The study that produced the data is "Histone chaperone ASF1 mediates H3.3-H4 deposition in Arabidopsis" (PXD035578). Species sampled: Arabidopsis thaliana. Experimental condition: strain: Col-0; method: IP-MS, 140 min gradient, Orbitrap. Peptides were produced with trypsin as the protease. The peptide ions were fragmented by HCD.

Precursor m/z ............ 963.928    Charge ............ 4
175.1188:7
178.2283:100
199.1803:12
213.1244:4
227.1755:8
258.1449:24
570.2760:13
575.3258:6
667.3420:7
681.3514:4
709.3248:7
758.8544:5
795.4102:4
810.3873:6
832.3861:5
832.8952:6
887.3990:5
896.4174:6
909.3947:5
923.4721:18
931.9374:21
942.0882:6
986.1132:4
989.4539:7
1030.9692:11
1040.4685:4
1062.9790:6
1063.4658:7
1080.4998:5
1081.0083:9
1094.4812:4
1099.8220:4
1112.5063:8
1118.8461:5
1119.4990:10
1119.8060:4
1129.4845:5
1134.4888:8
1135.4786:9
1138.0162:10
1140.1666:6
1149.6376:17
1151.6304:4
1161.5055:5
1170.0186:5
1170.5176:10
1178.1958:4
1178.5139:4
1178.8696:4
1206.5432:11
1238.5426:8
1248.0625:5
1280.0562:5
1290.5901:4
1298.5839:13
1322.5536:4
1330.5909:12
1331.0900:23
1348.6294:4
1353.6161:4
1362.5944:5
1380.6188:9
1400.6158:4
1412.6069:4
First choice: SGILGENNNMVTM(ox)HDVM(ox)DAQFVYDNSRDESYLR (moderate, 80%); alternatively SGILGENNNM(ox)VTMHDVM(ox)DAQFVYDNSRDESYLR (very weak, 15%)
Neutral mass: 3851.683 Da
Fragment annotation (top candidate):
ion	m/z
y(1)	175.12
b(3)	258.14
y(9) 2+	570.28
y(5)	667.34
y(11) 2+	709.32
y(12) 2+	758.85
y(13) 2+	832.39
y(13) 2+ isotope	832.90
y(14) 2+	896.42
y(15) 2+	931.94
y(16) 2+	989.45
y(17)-CH4SO 2+	1030.97
y(17) 2+	1062.98
y(18)-CH4SO 2+	1080.50
y(18)-CH4SO 2+ isotope	1081.01
y(18) 2+	1112.51
y(19)-CH4SO 2+	1138.02
y(29) 3+	1161.51
y(19) 2+	1170.02
y(19) 2+ isotope	1170.52
y(20)-CH4SO 2+	1206.54
y(20) 2+	1238.54
y(22)-CH4SO 2+	1330.59
y(22)-CH4SO 2+ isotope	1331.09
y(22) 2+	1362.59
y(11)-NH3	1400.62